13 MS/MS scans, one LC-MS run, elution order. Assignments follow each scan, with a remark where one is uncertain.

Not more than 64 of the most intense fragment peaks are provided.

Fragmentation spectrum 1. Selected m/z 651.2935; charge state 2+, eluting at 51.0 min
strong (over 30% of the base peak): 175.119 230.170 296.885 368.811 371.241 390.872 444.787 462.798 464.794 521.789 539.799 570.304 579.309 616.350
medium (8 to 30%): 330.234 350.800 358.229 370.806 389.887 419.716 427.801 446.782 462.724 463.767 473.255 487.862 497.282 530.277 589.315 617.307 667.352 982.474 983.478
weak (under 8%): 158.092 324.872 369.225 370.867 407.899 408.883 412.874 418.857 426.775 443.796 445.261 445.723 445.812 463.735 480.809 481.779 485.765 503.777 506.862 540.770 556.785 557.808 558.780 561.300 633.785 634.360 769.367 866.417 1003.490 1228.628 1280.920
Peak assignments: 175.119 (y1) | 371.241 (y3) | 358.229 (b1) | 473.255 (b2) | 530.277 (b3) | 617.307 (b4) | 158.092 (y1-17) | 330.234 (a1) | 445.261 (a2) | 589.315 (a4) | 230.170 (intact tag)
Possible peptides:
1. (+229.16)-QDGSM(+15.99)S(+79.97)PVR [90%]
Chemical formula: C46[13C]4H86N14[15N]O21PS
Mass error: +3.0 ppm
Backbone bonds with an ion: 6 of 8
Measured neutral mass: 1300.572 Da

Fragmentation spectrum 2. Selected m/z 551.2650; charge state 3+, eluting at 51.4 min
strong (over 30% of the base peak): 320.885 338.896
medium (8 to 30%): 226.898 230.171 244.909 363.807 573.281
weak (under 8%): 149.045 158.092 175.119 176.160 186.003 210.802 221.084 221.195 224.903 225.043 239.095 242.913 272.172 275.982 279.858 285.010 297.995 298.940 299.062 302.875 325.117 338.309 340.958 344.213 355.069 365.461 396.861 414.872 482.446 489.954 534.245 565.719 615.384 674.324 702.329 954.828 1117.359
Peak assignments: 175.119 (y1) | 272.172 (y2) | 344.213 (b1) | 573.281 (b4) | 702.329 (b5) | 158.092 (y1-17) | 230.171 (intact tag)
Possible peptides:
1. (+229.16)-NGGDEVQQRS(+79.97)PR [90%]
Chemical formula: C60[13C]4H108N22[15N]O26P
Mass error: +3.2 ppm
Backbone bonds with an ion: 5 of 11
Measured neutral mass: 1650.773 Da

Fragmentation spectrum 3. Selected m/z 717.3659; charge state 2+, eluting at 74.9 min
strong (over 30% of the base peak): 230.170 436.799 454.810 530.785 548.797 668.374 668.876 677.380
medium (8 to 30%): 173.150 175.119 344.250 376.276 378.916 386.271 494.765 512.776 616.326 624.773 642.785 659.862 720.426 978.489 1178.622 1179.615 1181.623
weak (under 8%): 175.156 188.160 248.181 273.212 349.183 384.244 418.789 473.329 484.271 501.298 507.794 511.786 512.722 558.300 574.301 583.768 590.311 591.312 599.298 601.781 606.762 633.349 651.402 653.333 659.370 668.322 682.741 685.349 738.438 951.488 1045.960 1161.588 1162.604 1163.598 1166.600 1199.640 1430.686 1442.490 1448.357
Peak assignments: 376.276 (y1) | 651.402 (y3) | 386.271 (b1) | 501.298 (b2) | 616.326 (b3) | 720.426 (y4-98) | 484.271 (b2-17) | 599.298 (b3-17) | 685.349 (b4-98) | 668.374 (precursor-98^2) | 230.170 (intact tag) | 668.876 (precursor-98^2 iso1)
Possible peptides:
1. (+229.16)-RDDS(+79.97)FQK(+229.16) [95%]
Chemical formula: C53[13C]8H99N14[15N]2O21P
Mass error: +3.8 ppm
Backbone bonds with an ion: 5 of 6
Measured neutral mass: 1432.717 Da

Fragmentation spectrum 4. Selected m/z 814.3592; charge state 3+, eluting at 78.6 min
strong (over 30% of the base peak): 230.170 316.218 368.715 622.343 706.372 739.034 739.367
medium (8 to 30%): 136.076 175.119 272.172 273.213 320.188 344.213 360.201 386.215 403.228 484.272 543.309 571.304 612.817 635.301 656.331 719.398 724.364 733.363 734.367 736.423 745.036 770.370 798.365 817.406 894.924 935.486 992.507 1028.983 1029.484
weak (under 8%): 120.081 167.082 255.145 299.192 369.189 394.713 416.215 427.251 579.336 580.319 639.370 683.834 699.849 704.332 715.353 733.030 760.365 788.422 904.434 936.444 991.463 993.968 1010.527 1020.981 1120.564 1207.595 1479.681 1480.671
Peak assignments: 175.119 (y1) | 272.172 (y2) | 386.215 (y3) | 639.370 (y5) | 320.188 (y5^2) | 736.423 (y6) | 368.715 (y6^2) | 344.213 (b1) | 635.301 (b4) | 798.365 (b5) | 255.145 (y2-17) | 369.189 (y3-17) | 622.343 (y5-17) | 719.398 (y6-17) | 360.201 (y6-17^2) | 403.228 (y7-98^2) | 612.817 (y11-98^2) | 656.331 (y12-98^2) | 699.849 (y13-98^2) | 427.251 (b2-64) | 484.272 (b3-64) | 571.304 (b4-64) | 734.367 (b5-64) | 316.218 (a1) | 770.370 (a5) | 120.081 (F immonium) | 136.076 (Y immonium) | 230.170 (intact tag)
Possible peptides:
1. (+229.16)-NM(+15.99)GSYM(+15.99)SSSQGFS(+79.97)PPRNPR [85%]
2. (+229.16)-NM(+15.99)GSYM(+15.99)SSS(+79.97)QGFSPPRNPR [15%]
Chemical formula: C95[13C]4H155N29[15N]O36PS2
Mass error: +2.2 ppm
Backbone bonds with an ion: 8 of 18
Measured neutral mass: 2440.056 Da

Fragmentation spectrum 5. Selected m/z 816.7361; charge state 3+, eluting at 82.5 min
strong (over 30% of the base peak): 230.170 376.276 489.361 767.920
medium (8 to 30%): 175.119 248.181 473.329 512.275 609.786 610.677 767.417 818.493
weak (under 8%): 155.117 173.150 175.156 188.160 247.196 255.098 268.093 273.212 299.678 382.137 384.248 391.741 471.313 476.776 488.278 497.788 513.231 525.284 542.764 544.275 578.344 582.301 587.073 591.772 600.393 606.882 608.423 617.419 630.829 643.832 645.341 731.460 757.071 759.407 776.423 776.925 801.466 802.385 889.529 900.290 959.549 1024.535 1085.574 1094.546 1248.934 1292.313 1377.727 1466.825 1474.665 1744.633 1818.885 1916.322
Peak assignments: 376.276 (y1) | 489.361 (y2) | 617.419 (y3) | 731.460 (y4) | 818.493 (y5) | 889.529 (y6) | 600.393 (y3-17) | 801.466 (y5-17) | 382.137 (int(LTS(+79.97))) | 230.170 (intact tag)
Possible peptides:
1. (+229.16)-RM(+15.99)EALTS(+79.97)DNESASNQIK(+229.16) [40%]
2. (+229.16)-RM(+15.99)EALTSDNES(+79.97)ASNQIK(+229.16) [25%]
3. (+229.16)-RM(+15.99)EALT(+79.97)SDNESASNQIK(+229.16) [25%]
Measured neutral mass: 2447.186 Da

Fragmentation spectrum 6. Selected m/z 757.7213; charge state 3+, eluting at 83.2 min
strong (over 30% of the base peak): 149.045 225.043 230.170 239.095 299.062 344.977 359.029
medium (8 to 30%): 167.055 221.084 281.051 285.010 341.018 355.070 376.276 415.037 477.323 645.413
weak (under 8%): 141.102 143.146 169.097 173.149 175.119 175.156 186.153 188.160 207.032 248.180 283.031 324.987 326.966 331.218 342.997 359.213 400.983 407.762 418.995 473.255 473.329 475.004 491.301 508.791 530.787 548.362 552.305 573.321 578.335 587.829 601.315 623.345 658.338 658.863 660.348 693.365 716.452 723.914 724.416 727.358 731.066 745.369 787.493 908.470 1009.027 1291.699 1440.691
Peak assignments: 376.276 (y1) | 491.301 (y2) | 578.335 (y3) | 693.365 (y4) | 723.914 (y9^2) | 359.213 (b1) | 473.255 (b2) | 601.315 (b3) | 658.338 (b4) | 727.358 (b5-98) | 331.218 (a1) | 573.321 (a3) | 230.170 (intact tag) | 724.416 (y9^2 iso1)
Possible peptides:
1. (+229.16)-ENQGS(+79.97)PGK(+229.16)ELDSDK(+229.16) [90%]
Chemical formula: C84[13C]12H159N21[15N]3O36P
Mass error: +0.9 ppm
Backbone bonds with an ion: 9 of 13
Measured neutral mass: 2270.142 Da

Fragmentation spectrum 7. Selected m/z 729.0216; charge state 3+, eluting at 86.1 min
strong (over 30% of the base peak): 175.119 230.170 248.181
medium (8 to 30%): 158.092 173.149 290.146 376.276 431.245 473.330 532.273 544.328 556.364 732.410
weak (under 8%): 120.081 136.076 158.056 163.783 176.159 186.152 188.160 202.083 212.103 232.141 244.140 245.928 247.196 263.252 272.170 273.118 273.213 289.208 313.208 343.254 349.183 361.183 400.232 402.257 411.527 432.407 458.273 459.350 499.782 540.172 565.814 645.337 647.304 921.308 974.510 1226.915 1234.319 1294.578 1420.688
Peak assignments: 175.119 (y1) | 290.146 (y2) | 532.273 (y4) | 647.304 (y5) | 431.245 (b2) | 544.328 (b3) | 732.410 (b5) | 158.092 (y1-17) | 273.118 (y2-17) | 289.208 (a1) | 230.170 (intact tag)
Possible peptides:
1. (+229.16)-SNLTSVNRGS(+79.97)NVDLEDR [70%]
2. (+229.16)-SNLT(+79.97)SVNRGSNVDLEDR [10%]
3. (+229.16)-SNLTS(+79.97)VNRGSNVDLEDR [5%]
Measured neutral mass: 2184.043 Da

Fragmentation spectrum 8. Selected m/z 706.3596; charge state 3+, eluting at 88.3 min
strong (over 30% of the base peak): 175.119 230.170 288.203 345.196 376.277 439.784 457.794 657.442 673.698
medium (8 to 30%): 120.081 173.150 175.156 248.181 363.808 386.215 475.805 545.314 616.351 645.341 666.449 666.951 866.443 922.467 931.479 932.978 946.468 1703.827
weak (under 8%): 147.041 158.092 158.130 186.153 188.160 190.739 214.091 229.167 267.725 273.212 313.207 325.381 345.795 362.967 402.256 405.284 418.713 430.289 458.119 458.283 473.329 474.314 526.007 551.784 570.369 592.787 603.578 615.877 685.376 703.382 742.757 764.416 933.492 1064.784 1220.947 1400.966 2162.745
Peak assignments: 175.119 (y1) | 288.203 (y2) | 345.196 (b1) | 458.283 (b2) | 545.314 (b3) | 616.351 (b4) | 703.382 (b5) | 946.468 (b7) | 158.092 (y1-17) | 685.376 (b5-18) | 866.443 (b12-98^2) | 430.289 (a2) | 673.698 (precursor-98^3) | 230.170 (intact tag)
Possible peptides:
1. (+229.16)-DLSASQDS(+79.97)TK(+229.16)EELR [65%]
2. (+229.16)-DLSASQDST(+79.97)K(+229.16)EELR [35%]
Measured neutral mass: 2116.057 Da

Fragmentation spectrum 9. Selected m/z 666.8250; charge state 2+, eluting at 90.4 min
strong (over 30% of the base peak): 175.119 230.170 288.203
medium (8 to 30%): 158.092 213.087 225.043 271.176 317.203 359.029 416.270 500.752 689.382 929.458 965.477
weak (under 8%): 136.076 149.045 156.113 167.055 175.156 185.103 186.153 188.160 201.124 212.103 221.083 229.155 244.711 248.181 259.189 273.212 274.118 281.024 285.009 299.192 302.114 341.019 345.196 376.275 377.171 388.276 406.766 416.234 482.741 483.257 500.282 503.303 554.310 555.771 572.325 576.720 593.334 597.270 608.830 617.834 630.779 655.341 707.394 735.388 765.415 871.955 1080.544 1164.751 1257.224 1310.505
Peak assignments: 175.119 (y1) | 288.203 (y2) | 500.282 (y4) | 317.203 (b1) | 416.270 (b2) | 503.303 (b3) | 158.092 (y1-17) | 271.176 (y2-17) | 483.257 (y4-17) | 572.325 (b4-98) | 735.388 (b5-98) | 388.276 (a2) | 617.834 (precursor-98^2) | 213.087 (int(PD)) | 136.076 (Y immonium) | 230.170 (intact tag)
Possible peptides:
1. (+229.16)-SVSS(+79.97)YPDLR [90%]
Chemical formula: C52[13C]4H91N13[15N]O21P
Mass error: +2.2 ppm
Backbone bonds with an ion: 6 of 8
Measured neutral mass: 1331.635 Da

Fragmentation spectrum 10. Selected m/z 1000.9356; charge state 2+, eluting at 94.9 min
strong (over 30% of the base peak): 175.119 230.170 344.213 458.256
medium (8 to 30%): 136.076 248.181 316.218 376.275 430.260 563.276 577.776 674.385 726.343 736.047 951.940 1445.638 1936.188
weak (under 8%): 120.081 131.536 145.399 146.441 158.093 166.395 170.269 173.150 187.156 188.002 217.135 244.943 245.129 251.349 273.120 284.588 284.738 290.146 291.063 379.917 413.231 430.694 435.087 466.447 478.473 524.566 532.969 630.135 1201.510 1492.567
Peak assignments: 175.119 (y1) | 290.146 (y2) | 563.276 (y5) | 726.343 (y6) | 344.213 (b1) | 458.256 (b2) | 158.093 (y1-17) | 273.120 (y2-17) | 1201.510 (y10-98) | 1445.638 (y12-98) | 316.218 (a1) | 430.260 (a2) | 951.940 (precursor-98^2) | 217.135 (int(PF-28)) | 245.129 (int(PF)) | 120.081 (F immonium) | 136.076 (Y immonium) | 230.170 (intact tag)
Possible peptides:
1. (+229.16)-NNPFYS(+79.97)NEYATTDR [98%]
Chemical formula: C81[13C]4H123N21[15N]O32P
Mass error: +2.5 ppm
Backbone bonds with an ion: 6 of 13
Measured neutral mass: 1999.857 Da

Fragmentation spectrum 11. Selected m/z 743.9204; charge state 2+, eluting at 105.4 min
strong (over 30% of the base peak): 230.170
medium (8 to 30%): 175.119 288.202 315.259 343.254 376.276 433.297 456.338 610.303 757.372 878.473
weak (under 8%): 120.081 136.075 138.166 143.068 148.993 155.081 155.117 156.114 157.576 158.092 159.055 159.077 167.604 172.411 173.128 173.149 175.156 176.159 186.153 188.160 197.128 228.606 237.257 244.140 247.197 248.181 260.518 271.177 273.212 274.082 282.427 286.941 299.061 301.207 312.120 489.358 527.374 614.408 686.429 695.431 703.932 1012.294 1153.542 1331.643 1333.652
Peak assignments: 376.276 (y1) | 433.297 (y2) | 343.254 (b1) | 456.338 (b2) | 527.374 (b3) | 614.408 (b4) | 315.259 (a1) | 230.170 (intact tag)
Possible peptides:
1. (+229.16)-LLASS(+79.97)SSVGK(+229.16) [40%]
2. (+229.16)-LLASSS(+79.97)SVGK(+229.16) [35%]
3. (+229.16)-LLASSSS(+79.97)VGK(+229.16) [20%]
Measured neutral mass: 1485.826 Da

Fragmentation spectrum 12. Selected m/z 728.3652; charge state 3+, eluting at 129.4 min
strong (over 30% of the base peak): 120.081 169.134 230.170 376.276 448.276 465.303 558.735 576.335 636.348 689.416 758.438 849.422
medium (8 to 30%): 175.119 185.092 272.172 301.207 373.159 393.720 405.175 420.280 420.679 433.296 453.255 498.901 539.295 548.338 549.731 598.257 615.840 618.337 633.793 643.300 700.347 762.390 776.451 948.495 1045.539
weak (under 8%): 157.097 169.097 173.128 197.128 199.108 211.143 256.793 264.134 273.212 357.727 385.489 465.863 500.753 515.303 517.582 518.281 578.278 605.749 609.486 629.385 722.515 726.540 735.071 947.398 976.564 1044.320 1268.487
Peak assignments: 175.119 (y1) | 272.172 (y2) | 700.347 (y6) | 301.207 (b1) | 448.276 (b2) | 576.335 (b3) | 689.416 (b4) | 776.451 (b5) | 976.564 (b7) | 539.295 (y5-64) | 636.348 (y6-64) | 947.398 (y9-64) | 758.438 (b5-18) | 273.212 (a1) | 420.280 (a2) | 548.338 (a3) | 120.081 (F immonium) | 230.170 (intact tag)
Possible peptides:
1. (+229.16)-AFQLSISPVSGS(+79.97)PPM(+15.99)SPR [65%]
2. (+229.16)-AFQLSISPVS(+79.97)GSPPM(+15.99)SPR [20%]
3. (+229.16)-AFQLSIS(+79.97)PVSGSPPM(+15.99)SPR [10%]
Measured neutral mass: 2182.074 Da

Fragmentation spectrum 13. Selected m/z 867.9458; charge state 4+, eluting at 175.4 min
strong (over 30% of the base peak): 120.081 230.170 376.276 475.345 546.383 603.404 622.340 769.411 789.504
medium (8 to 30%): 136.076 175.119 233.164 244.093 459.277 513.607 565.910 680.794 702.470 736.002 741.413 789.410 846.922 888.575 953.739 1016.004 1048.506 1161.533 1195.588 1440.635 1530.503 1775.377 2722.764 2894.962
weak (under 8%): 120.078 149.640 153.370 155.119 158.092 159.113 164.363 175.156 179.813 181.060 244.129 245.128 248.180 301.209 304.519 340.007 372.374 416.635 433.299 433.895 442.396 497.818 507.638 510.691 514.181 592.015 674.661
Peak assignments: 376.276 (y1) | 475.345 (y2) | 546.383 (y3) | 603.404 (y4) | 702.470 (y5) | 789.504 (y6) | 888.575 (y7) | 301.209 (b1) | 459.277 (b3) | 622.340 (b4) | 769.411 (b5) | 846.922 (b13-98^2) | 741.413 (a5) | 244.093 (int(DQ)) | 244.129 (int(SVG)) | 245.128 (int(FP)) | 120.081 (F immonium) | 136.076 (Y immonium) | 230.170 (intact tag)
Possible peptides:
1. (+229.16)-AASYFPPDDM(+15.99)RT(+79.97)LSSLDQFLVSVGAVK(+229.16) [60%]
2. (+229.16)-AASYFPPDDM(+15.99)RTLS(+79.97)SLDQFLVSVGAVK(+229.16) [15%]
3. (+229.16)-AASYFPPDDM(+15.99)RTLSS(+79.97)LDQFLVSVGAVK(+229.16) [15%]
Measured neutral mass: 3467.754 Da

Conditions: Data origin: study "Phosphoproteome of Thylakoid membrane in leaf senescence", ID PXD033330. The origin of the sample is Arabidopsis thaliana. The study asks how the thylakoid kinase STN7 affects leaf senescence in Arabidopsis. Thylakoid membrane proteomes and phosphoproteomes from wild type and stn7 mutant leaves across senescence were compared using 6-plex TMT labelling, with all conditions mixed in each run. Conditions of this sample: material: leaf thylakoid membrane; extract: phosphopeptides (Fe3+-NTA IMAC enrichment); fraction: 03. Protein digestion was performed with trypsin. The peptides were measured on Q Exactive.